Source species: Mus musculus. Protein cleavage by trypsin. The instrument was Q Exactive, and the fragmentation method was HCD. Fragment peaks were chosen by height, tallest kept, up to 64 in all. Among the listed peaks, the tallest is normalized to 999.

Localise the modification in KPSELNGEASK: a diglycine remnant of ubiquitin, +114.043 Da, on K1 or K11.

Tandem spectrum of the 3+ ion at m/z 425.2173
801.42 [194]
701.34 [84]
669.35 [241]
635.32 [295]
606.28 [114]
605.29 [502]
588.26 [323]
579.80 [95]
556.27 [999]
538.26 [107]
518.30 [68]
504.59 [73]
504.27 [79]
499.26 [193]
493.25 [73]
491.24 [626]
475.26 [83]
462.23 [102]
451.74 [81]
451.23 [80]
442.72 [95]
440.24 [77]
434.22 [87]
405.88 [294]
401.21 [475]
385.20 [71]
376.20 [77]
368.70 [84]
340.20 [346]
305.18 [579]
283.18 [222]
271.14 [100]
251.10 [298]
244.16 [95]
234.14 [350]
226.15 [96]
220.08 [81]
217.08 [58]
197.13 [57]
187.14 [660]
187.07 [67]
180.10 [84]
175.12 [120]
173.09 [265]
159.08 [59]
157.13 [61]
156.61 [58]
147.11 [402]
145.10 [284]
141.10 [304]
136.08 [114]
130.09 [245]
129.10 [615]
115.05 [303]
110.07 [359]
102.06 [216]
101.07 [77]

Modification site K1, peptide K(gg)PSELNGEASK. Ion evidence (y_3 at 305.18, y_5 at 491.24 and b_4 at 556.27) fits K1, not K11.

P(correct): 99%
Peak annotations:
102.06	imm(E)
129.10	y_1-H2O
130.09	y_1-NH3
147.11	y_1
234.14	y_2
305.18	y_3
340.20	b_2
434.22	y_4
491.24	y_5
538.26	b_4-H2O
556.27	b_4
588.26	y_6-NH3
605.29	y_6
669.35	b_5
701.34	y_7-NH3